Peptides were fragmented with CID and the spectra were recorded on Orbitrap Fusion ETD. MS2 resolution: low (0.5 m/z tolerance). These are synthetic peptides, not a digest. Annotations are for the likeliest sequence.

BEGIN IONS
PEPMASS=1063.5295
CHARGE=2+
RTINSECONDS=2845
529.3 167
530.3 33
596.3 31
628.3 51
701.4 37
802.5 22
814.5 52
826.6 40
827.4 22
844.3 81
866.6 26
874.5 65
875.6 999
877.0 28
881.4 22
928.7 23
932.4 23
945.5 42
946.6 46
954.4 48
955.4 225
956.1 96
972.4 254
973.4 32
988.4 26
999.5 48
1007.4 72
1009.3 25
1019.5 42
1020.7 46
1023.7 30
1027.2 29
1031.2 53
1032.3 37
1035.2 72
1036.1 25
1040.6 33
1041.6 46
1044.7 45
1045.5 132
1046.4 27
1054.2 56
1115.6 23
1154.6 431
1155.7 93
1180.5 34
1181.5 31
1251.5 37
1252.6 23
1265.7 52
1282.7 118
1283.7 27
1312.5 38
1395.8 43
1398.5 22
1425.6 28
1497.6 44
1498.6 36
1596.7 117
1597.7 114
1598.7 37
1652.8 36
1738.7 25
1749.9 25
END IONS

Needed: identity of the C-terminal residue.
K, lysine.

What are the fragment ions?
701.4 [y6]; 814.5 [y7]; 529.3 [y9^2]; 1154.6 [y10]; 1282.7 [y11]; 1395.8 [y12]; 844.3 [b7]; 972.4 [b8]; 1312.5 [b11]; 1425.6 [b12]; 1738.7 [b15]; 596.3 [y5-H2O]; 1040.6 [y9-NH3]; 1265.7 [y11-NH3]; 954.4 [b8-H2O]; 955.4 [b8-NH3]; 1180.5 [b10-NH3]; 973.4 [b8 iso1]; 1155.7 [y10 iso1]; 1181.5 [b10-NH3 iso1]; 1283.7 [y11 iso1]

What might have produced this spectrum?
EC(+57.02)PSPC(+57.02)LQPQDLSLLQIK [90%]

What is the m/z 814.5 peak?
Peak at m/z 814.5, assigned y7: the last 7 residues (LSLLQIK), charge 1+.

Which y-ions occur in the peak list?
y6, y7, y9, y10, y11 and y12.